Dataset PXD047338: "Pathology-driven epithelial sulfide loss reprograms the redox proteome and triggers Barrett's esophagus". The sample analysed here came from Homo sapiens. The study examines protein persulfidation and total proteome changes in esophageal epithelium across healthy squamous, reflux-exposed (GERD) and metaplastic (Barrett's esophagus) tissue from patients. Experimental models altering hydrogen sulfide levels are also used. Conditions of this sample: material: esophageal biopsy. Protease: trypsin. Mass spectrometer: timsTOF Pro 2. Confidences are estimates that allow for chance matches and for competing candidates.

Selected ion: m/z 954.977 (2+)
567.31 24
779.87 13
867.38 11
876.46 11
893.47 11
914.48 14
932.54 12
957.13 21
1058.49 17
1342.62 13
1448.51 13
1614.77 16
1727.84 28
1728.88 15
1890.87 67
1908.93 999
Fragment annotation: 567.31 = y5; 1342.62 = b12; 1614.77 = b15; 1727.84 = b16; 1908.93 = parent
Ranking:
1) NRPTSISWDGLDSGKLY [toss-up, 55%]
2) other [toss-up, 45%]